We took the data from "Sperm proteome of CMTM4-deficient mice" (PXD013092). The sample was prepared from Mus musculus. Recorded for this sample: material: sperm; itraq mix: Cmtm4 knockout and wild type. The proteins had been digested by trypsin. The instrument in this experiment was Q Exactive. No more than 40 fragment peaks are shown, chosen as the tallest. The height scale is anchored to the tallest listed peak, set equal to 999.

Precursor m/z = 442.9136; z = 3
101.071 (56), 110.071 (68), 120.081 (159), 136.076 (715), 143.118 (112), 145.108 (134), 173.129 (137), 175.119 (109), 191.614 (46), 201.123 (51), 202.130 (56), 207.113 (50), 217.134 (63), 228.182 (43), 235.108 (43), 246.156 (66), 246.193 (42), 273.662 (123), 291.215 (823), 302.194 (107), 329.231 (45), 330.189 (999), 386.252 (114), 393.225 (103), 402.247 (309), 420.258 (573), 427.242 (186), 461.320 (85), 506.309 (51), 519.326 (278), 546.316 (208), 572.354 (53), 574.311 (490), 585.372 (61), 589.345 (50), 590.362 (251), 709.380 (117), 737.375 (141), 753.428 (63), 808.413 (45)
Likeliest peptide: (+144.10)-GQPFYAVEK(+144.10)
ID confidence: secure
Modifications: an iTRAQ 4-plex tag on the N-terminus and an iTRAQ 4-plex tag on K9 | Calculated mass: 1325.7223 Da | Mass error: -2.5 ppm | Matched intensity: 81% | Protein: Lipoma-preferred partner homolog (Lpp, Q8BFW7) | Location: 454-462 | Protein's organism: Mus musculus | Observed mass: 1325.719 Da
Labelled peaks: b2 at 330.189; y1 at 291.215; Y immonium at 136.076; y2 at 420.258; b4 at 574.311; y2-H2O at 402.247; y3 at 519.326; y4 at 590.362; a4 at 546.316; b3 at 427.242; F immonium at 120.081; b5 at 737.375; intact tag at 145.108; a5 at 709.380; a2 at 302.194; y5 at 753.428; b1 at 202.130; Q immonium at 101.071; y4-H2O at 572.354; internal YA-CO at 207.113; b6 at 808.413; internal YA at 235.108